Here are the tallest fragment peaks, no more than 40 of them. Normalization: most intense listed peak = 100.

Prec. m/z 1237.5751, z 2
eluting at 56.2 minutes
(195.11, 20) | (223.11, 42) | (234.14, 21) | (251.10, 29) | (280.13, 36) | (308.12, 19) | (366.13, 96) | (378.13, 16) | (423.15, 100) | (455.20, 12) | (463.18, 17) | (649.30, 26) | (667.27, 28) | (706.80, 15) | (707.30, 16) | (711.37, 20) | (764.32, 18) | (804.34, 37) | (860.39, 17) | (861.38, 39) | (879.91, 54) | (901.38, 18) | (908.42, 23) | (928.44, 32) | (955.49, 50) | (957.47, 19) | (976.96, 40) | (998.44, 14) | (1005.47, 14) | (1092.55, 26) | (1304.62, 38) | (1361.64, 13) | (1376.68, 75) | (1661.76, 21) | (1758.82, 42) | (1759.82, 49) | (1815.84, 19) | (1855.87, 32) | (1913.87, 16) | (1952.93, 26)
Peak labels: y2 +SK 234.14, y6 711.37, y8 +PF 955.49, y9 +H 1092.55, y11 +PD 1304.62, y14 +PME 1661.76, y15 +P 1758.82, y15^2 879.91, y16 +P 1855.87, y16^2 928.44, y17 +P 1952.93, y17^2 976.96, b2 +[+57.0215]-SY 308.12, b3 +D 423.15, b17-18^2 998.44, a2 280.13, internal PP 195.11, internal YS-28 223.11, internal YS 251.10, internal PPME 455.20, internal PPPPME 649.30, internal PPMEPD 667.27, y15 iso1 1759.82
Hits:
1) [+57.0215]-SYDVPPPPMEPDHPFYSNISK (prob. 40%)
2) SYD[+57.0215]VPPPPMEPDHPFYSNISK (prob. 25%)
The doubt is over which residue is modified.
Observed mass: 2473.136 Da

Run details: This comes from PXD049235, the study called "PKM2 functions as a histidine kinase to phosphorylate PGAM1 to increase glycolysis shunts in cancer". The sample comes from Homo sapiens. Sample conditions: strain: A549; material: cells; extract: PGAM1 immunoprecipitate, in-gel digest. The proteins had been digested by trypsin. Spectra were acquired by HCD fragmentation; the instrument was Q Exactive HF.